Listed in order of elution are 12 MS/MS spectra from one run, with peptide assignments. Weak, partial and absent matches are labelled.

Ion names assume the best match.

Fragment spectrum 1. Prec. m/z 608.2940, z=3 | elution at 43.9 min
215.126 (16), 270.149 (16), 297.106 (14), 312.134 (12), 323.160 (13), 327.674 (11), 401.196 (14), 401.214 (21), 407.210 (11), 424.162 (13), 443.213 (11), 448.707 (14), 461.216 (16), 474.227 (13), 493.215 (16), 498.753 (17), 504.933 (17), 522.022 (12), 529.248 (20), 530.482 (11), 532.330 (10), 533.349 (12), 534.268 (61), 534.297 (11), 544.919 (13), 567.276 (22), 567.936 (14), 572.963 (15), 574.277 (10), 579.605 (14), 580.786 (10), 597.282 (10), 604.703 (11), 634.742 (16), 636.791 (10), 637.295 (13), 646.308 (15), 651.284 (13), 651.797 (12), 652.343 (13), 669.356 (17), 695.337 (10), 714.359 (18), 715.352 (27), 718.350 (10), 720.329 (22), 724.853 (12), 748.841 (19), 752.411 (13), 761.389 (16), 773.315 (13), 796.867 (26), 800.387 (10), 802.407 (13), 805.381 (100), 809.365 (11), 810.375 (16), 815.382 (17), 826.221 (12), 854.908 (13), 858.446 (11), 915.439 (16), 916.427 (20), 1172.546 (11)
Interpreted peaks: 534.268 is y4, 714.359 is y6, 401.196 is y7++, 915.439 is y9, 651.797 is y12++, 720.329 is y13++, 748.841 is y14++, 805.381 is y15++, 854.908 is y16++, 796.867 is y15-NH3++, 474.227 is b9-H2O++, 636.791 is b13-NH3++, 637.295 is b13-NH3++ 13C
Interpretation: NVLGHMQQGGSPT(-h2o)PFDR
Confidence: likely
Next best: NVLGHMQQGGS(-h2o)PTPFDR, long shot

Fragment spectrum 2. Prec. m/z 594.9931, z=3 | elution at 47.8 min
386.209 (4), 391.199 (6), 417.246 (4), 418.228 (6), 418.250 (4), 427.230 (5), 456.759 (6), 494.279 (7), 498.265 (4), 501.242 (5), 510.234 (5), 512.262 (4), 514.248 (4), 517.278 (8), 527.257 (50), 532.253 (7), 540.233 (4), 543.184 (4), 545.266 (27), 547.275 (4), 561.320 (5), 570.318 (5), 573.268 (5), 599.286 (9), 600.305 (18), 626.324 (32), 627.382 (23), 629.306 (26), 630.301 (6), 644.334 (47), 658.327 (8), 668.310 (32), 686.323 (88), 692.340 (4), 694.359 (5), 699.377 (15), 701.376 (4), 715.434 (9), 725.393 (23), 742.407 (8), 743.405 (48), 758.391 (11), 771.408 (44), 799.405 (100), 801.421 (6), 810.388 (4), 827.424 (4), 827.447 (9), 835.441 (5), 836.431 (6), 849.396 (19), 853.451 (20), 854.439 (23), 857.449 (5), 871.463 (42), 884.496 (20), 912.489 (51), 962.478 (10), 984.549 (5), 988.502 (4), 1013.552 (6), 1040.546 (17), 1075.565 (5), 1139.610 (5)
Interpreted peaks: 545.266 is y5, 644.334 is y6, 743.405 is y7, 871.463 is y8, 984.549 is y9, 599.286 is b6, 686.323 is b7, 799.405 is b8, 912.489 is b9, 1040.546 is b10, 1139.610 is b11, 570.318 is b11++, 527.257 is y5-H2O, 626.324 is y6-H2O, 725.393 is y7-H2O, 853.451 is y8-H2O, 854.439 is y8-NH3, 427.230 is y8-H2O++, 699.377 is y14-H2O++, 668.310 is b7-H2O, 391.199 is b8-H2O++, 512.262 is b10-NH3++, 658.327 is a7, 771.408 is a8, 884.496 is a9
Interpretation: NRPSSGSLIQVVT(-h2o)TEGR
Confidence: long shot
Next best: NRPSSGSLIQVVTT(-h2o)EGR, long shot; NRPSSGSLIQVVTTE(-h2o)GR, long shot

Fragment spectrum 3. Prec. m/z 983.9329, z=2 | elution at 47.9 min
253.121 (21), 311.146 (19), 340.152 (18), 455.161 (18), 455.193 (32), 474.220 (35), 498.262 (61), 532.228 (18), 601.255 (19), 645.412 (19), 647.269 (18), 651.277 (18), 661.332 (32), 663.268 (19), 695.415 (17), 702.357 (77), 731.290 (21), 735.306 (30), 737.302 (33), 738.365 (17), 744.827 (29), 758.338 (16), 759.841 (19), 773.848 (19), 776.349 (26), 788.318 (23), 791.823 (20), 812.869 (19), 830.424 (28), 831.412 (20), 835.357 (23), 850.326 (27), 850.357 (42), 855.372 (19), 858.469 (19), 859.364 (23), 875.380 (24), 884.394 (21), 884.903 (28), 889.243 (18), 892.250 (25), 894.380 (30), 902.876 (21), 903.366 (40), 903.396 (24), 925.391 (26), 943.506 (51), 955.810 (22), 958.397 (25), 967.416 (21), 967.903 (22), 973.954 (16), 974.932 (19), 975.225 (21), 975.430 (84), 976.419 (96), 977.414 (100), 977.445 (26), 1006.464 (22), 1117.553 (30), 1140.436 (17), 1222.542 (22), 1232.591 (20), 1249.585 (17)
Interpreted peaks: 498.262 is y4, 702.357 is y6, 830.424 is y7, 943.506 is y8, 1117.553 is y9, 1232.591 is y10, 855.372 is y14++, 474.220 is b4, 735.306 is b6, 850.326 is b7, 974.932 is precursor-H2O++, 975.430 is precursor-NH3++
Interpretation: KESESC(pam)DC(pam)LQGFQLTH
Confidence: near certain
Next best: -

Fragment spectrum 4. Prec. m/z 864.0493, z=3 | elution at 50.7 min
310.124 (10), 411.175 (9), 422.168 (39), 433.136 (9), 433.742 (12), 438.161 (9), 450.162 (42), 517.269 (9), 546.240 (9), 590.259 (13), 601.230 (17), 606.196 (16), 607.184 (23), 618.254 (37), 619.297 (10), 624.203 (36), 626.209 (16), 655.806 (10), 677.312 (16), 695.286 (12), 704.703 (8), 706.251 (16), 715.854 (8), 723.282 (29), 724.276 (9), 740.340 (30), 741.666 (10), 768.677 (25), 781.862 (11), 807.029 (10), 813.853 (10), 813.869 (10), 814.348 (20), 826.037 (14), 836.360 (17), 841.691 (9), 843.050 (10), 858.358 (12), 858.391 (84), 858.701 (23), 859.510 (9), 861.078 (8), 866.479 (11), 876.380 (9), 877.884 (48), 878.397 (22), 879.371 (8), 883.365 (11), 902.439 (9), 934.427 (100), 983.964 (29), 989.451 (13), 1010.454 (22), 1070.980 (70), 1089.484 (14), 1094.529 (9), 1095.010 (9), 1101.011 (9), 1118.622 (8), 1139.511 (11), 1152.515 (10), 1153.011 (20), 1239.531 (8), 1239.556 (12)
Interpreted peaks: 517.269 is y4, 858.391 is y7, 740.340 is y12++, 813.853 is y13++, 877.884 is y14++, 934.427 is y15++, 983.964 is y16++, 1070.980 is y17++, 1152.515 is y18++, 768.677 is y18+++, 450.162 is b4, 624.203 is b5, 723.282 is b6, 836.360 is b7, 433.136 is b4-NH3, 606.196 is b5-H2O, 607.184 is b5-NH3, 706.251 is b6-NH3, 422.168 is a4, 858.358 is precursor-NH3+++, 1153.011 is y18++ 13C
Interpretation: N(deam)GNYC(pam)VLQM(ox)DQSYKPDENEVR
Confidence: likely
Next best: NGN(deam)YC(pam)VLQM(ox)DQSYKPDENEVR, long shot

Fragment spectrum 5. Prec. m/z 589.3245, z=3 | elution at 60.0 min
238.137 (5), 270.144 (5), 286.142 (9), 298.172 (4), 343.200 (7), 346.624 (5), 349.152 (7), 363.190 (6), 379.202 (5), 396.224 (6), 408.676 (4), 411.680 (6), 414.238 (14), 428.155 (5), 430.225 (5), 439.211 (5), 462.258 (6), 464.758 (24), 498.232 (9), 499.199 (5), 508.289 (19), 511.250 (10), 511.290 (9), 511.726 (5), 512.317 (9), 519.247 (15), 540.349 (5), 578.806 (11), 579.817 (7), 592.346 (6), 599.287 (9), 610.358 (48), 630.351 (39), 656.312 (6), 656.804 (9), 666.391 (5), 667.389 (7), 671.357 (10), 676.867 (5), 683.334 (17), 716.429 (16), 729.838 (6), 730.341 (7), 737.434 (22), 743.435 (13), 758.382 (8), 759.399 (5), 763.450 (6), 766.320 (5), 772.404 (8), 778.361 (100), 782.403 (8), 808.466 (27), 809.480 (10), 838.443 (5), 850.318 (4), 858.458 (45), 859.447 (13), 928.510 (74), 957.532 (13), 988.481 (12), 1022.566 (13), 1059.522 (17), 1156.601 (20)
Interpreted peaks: 363.190 is y3, 462.258 is y4, 630.351 is y6, 743.435 is y7, 858.458 is y8, 957.532 is y9, 1156.601 is y12, 578.806 is y12++, 512.317 is b5, 666.391 is b7, 737.434 is b8, 808.466 is b9, 1022.566 is b11, 592.346 is b6-NH3, 396.224 is b9-NH3++, 286.142 is int. AVD, 511.250 is int. PGAAVD, 667.389 is b7 13C
Interpretation: KGVNLPGAAVDLPAVSEK with an M+1 precursor
Confidence: very likely
Next best: -

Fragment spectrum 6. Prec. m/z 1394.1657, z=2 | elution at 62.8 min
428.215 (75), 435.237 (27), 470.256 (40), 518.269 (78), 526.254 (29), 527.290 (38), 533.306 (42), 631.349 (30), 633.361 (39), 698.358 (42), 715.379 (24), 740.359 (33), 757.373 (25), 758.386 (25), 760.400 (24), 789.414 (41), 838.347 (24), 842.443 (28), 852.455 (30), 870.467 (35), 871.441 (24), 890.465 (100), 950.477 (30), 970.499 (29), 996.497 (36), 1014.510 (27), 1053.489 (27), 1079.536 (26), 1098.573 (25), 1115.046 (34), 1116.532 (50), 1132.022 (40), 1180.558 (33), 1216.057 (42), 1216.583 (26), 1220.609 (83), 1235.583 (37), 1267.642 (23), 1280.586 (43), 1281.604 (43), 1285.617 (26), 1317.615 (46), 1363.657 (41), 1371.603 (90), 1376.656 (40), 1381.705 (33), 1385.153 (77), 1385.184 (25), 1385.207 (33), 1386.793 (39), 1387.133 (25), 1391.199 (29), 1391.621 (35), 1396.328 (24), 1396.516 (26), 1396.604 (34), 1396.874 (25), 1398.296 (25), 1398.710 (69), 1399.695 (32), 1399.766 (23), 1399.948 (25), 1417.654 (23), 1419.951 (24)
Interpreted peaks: 518.269 is y4, 631.349 is y5, 789.414 is y7, 890.465 is y8, 1220.609 is y11, 1371.603 is y12, 1180.558 is y22++, 1280.586 is y24++, 428.215 is b4, 527.290 is b5, 757.373 is b7, 870.467 is b8, 1014.510 is b10, 715.379 is y6-NH3, 740.359 is b7-NH3, 852.455 is b8-H2O, 996.497 is b10-H2O, 1285.617 is b13-H2O, 1398.710 is b14-H2O, 1399.695 is b14-NH3, 1385.153 is precursor-H2O++
Interpretation: NLEAVETLGSTSTIC(triox)SDKTGTLTQNR
Confidence: toss-up
Next best: -

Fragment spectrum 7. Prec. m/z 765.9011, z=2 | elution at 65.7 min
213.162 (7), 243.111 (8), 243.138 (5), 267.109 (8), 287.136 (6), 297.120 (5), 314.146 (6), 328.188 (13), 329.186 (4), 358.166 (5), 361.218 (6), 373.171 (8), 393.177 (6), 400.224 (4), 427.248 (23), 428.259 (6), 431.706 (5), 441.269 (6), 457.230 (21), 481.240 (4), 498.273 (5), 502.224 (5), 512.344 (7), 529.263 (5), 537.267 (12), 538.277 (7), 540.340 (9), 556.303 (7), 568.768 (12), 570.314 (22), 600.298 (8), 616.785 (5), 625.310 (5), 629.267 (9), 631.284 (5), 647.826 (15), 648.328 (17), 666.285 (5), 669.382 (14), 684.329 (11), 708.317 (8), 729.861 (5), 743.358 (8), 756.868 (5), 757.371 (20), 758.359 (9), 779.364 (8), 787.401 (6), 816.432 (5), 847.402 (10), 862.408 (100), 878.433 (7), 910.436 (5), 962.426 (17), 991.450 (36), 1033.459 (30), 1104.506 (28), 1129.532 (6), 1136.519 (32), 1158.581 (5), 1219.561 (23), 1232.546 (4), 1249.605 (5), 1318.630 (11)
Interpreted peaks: 361.218 is y3, 862.408 is y8, 431.706 is y8++, 991.450 is y9, 1219.561 is y11, 1318.630 is y12, 213.162 is b2, 540.340 is b5, 669.382 is b6, 512.344 is a5, 328.188 is int. LVD, 441.269 is int. LVDL, 457.230 is int. VDLE
Interpretation: VLVDLEPGTMDSVR
Confidence: very likely
Next best: -

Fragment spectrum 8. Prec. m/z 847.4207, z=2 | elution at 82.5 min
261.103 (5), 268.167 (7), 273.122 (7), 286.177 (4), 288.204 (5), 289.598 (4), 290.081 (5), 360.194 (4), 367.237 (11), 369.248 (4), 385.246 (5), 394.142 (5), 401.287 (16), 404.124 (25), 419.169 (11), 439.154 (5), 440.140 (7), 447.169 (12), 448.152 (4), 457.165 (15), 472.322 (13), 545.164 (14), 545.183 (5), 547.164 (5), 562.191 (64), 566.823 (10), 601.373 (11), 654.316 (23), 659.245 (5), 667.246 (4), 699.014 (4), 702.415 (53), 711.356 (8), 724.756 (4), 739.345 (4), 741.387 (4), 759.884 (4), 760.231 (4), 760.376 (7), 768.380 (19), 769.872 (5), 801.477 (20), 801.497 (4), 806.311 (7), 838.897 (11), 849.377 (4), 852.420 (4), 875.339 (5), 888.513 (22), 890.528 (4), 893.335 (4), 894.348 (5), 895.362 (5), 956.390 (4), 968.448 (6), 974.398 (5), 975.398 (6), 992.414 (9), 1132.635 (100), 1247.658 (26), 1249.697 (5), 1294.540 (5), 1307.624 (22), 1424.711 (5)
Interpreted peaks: 288.204 is y2, 401.287 is y3, 472.322 is y4, 601.373 is y5, 702.415 is y6, 801.477 is y7, 888.513 is y8, 1132.635 is y10, 566.823 is y10++, 1247.658 is y11, 711.356 is y12++, 768.380 is y13++, 273.122 is b3, 447.169 is b4, 562.191 is b5, 659.245 is b6, 806.311 is b7, 893.335 is b8, 992.414 is b9, 545.164 is b5-NH3, 875.339 is b8-H2O, 974.398 is b9-H2O, 975.398 is b9-NH3, 419.169 is a4, 838.897 is precursor-NH3++, 290.081 is int. C(pam)D, 404.124 is int. NC(pam)D
Interpretation: SANC(pam)DPFSVTEALIR
Confidence: near certain
Next best: -

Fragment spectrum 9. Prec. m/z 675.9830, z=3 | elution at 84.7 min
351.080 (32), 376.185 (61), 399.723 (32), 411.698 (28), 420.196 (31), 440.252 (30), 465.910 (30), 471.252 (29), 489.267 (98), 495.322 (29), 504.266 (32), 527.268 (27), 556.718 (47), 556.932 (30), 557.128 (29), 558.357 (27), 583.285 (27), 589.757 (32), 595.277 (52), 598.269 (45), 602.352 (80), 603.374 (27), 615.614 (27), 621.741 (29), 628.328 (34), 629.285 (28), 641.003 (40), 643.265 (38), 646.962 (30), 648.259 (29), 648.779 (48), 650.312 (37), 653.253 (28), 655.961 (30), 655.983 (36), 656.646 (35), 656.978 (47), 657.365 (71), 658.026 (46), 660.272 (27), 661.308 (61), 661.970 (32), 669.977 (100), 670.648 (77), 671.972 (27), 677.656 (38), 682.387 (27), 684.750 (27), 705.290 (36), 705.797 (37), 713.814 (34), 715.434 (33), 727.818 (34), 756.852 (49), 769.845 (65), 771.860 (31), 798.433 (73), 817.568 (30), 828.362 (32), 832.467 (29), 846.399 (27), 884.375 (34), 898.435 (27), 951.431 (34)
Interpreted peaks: 376.185 is y3, 489.267 is y4, 602.352 is y5, 715.434 is y6, 828.362 is y15++, 798.433 is b8, 399.723 is b8++, 471.252 is y4-H2O, 705.797 is y13-NH3++, 884.375 is y16-NH3++, 669.977 is precursor-H2O+++
Interpretation: KIEDLGAAMEEALILDNK and an iron(III) ion in place of three protons (+52.911 Da), position not fixed by the fragments
Confidence: toss-up
Next best: -

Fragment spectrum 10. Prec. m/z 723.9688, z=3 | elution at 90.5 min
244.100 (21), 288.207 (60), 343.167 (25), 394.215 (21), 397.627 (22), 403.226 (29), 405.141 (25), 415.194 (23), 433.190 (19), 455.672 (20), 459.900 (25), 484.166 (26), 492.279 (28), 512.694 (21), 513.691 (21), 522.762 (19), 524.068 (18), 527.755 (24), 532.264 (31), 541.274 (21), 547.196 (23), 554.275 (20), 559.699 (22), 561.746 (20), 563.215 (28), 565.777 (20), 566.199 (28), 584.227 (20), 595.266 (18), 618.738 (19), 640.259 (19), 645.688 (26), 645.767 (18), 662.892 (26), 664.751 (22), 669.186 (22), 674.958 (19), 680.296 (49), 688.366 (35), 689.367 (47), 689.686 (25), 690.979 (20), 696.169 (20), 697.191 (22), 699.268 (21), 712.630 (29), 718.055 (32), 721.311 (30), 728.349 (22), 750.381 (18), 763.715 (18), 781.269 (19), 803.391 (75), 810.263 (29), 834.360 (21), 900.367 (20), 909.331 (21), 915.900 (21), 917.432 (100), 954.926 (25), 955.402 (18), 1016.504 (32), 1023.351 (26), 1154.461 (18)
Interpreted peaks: 288.207 is y2, 403.226 is y3, 532.264 is y4, 688.366 is y6, 803.391 is y7, 917.432 is y8, 1016.504 is y9, 696.169 is b6, 1023.351 is b9
Interpretation: DQQEAALVDMVNDGVEDLR with an iron(III) ion in place of three protons (+52.911 Da) (unlocalised)
Confidence: very likely
Next best: -

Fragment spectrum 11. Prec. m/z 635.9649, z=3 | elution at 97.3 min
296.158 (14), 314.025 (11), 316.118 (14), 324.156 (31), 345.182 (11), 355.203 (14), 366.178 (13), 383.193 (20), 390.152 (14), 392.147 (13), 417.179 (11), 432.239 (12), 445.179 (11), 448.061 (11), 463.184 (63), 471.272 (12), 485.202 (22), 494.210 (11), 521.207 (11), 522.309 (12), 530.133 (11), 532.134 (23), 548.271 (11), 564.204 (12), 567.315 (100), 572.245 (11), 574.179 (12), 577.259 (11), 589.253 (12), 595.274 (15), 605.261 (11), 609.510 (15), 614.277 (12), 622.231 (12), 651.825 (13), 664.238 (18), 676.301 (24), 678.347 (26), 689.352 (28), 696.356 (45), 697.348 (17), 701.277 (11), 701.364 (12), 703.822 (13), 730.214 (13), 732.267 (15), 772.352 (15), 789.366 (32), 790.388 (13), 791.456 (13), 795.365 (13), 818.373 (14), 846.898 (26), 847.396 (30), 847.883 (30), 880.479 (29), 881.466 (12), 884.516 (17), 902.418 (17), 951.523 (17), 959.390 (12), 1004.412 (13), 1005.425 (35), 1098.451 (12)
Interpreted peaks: -
Interpretation: unknown

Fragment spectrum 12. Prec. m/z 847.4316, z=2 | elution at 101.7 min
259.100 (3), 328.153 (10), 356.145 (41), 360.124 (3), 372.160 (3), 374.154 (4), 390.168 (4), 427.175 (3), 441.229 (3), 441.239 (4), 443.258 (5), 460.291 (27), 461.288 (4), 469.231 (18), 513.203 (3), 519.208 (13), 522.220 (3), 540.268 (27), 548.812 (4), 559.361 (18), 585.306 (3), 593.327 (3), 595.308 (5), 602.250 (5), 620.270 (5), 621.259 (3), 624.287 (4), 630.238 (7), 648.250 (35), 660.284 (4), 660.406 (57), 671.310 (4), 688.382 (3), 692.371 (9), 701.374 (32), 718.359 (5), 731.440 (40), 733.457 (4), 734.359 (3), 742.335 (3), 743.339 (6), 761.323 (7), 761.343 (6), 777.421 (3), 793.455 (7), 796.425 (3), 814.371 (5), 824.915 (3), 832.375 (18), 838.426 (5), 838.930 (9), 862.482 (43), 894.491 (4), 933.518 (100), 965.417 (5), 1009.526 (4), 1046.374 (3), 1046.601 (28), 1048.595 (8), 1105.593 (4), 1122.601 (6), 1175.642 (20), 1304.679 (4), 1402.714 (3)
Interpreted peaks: 460.291 is y4, 559.361 is y5, 660.406 is y6, 731.440 is y7, 862.482 is y8, 933.518 is y9, 1046.601 is y10, 1175.642 is y11, 1304.679 is y12, 701.374 is y13++, 390.168 is b3, 519.208 is b4, 648.250 is b5, 761.343 is b6, 832.375 is b7, 443.258 is y4-NH3, 692.371 is y13-H2O++, 372.160 is b3-H2O, 630.238 is b5-H2O, 814.371 is b7-H2O, 838.426 is precursor-H2O++, 356.145 is int. PEE, 469.231 is int. PEEI, 540.268 is int. PEEIA, 671.310 is int. PEEIAM, 838.930 is precursor-H2O++ 13C
Interpretation: (fo)-YTPEEIAMATVTALR
Confidence: very likely
Next best: -

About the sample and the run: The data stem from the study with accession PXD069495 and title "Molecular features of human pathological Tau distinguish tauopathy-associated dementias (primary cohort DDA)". The biological source of the sample is Homo sapiens. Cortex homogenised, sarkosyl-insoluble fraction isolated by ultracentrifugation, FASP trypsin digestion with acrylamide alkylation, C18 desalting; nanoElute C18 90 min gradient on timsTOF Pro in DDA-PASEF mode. Recorded for this sample: material: cerebral cortex; clinical group: chronic traumatic encephalopathy; extract: sarkosyl-insoluble fraction. The digesting enzyme was trypsin. Run on timsTOF Pro.